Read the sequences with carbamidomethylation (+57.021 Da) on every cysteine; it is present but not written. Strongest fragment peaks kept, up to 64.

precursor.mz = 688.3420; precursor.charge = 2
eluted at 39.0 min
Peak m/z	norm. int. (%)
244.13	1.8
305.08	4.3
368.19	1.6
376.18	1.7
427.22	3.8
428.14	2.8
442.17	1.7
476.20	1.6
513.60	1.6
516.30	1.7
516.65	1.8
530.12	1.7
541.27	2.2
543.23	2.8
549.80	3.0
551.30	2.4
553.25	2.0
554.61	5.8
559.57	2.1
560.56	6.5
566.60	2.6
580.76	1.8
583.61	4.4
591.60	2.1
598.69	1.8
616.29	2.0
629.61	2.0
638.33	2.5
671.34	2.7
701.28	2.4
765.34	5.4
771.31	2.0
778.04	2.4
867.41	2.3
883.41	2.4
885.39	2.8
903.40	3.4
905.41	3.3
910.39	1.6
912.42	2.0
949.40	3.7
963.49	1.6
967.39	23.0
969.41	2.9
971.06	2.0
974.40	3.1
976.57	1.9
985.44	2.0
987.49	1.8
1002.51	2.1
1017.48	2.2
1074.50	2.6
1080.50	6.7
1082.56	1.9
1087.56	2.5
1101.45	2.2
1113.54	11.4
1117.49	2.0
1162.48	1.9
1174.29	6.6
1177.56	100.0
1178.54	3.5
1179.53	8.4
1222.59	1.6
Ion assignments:
| m/z | ion |
|---|---|
| 1177.56 | y11 |
| 967.39 | y9 |
| 1113.54 | y11-CH4SO |
| 1080.50 | y10 |
| 765.34 | y7 |
| 949.40 | y9-H2O |
| 903.40 | y9-CH4SO |
| 580.76 | y11-NH3++ |
| 376.18 | y4 |
Peptide call: VVPISDM(ox)IEGDGK - 90%
Elemental formula: C58H98N14O22S | Calculated mass: 1374.6701 Da | Precursor error: -0.5 ppm | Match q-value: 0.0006 | Precursor neutral mass: 1374.669 Da

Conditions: Proteins were digested with trypsin. Instrument of acquisition: timsTOF Pro.